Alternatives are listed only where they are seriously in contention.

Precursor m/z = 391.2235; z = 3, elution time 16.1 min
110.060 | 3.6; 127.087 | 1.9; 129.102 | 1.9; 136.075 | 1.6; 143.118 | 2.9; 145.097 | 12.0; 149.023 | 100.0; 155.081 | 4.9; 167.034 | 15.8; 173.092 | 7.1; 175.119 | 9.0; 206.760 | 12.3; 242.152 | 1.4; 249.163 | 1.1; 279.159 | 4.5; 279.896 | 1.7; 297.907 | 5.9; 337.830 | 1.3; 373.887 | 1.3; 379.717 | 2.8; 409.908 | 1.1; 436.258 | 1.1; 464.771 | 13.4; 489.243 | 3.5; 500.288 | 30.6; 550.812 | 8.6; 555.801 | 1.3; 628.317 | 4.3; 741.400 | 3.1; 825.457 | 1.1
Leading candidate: ATAGIIRGQER (99%)
Chemical formula: C48H86N18O16; Monoisotopic mass: 1170.6469 Da; Share of listed intensity explained: 39%; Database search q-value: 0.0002; Order not shown by the fragments: I6-R7, G8-E10
Fragment annotation:
110.060 | 3.6 [unknown]; 127.087 | 1.9 [unknown]; 129.102 | 1.9 [unknown]; 136.075 | 1.6 [unknown]; 143.118 | 2.9 [unknown]; 145.097 | 12.0 [a2]; 149.023 | 100.0 [unknown]; 155.081 | 4.9 [b2-H2O]; 167.034 | 15.8 [unknown]; 173.092 | 7.1 [b2]; 175.119 | 9.0 [y1]; 206.760 | 12.3 [unknown]; 242.152 | 1.4 [internal-AGI]; 249.163 | 1.1 [unknown]; 279.159 | 4.5 [unknown]; 279.896 | 1.7 [unknown]; 297.907 | 5.9 [unknown]; 337.830 | 1.3 [unknown]; 373.887 | 1.3 [unknown]; 379.717 | 2.8 [y6(2+)]; 409.908 | 1.1 [unknown]; 436.258 | 1.1 [y7(2+)]; 464.771 | 13.4 [y8(2+)]; 489.243 | 3.5 [y4]; 500.288 | 30.6 [y9(2+)]; 550.812 | 8.6 [y10(2+)]; 555.801 | 1.3 [unknown]; 628.317 | 4.3 [y5-NH3]; 741.400 | 3.1 [y6-NH3]; 825.457 | 1.1 [unknown]

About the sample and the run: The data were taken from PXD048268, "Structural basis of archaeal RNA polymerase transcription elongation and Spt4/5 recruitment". The specimen is from Pyrococcus furiosus. Experimental condition: strain: HisOnly; material: His-tag affinity eluate from cell lysate; genotype: plasmid expressing 6xHis-tag only; treatment: pulldown bait: His-tag only (control); time: 12 hours growth; medium: half-strength SME with yeast extract, peptone, pyruvate; setting: 95 °C, anaerobic. Digestion enzyme: trypsin. Instrument = Q Exactive HF.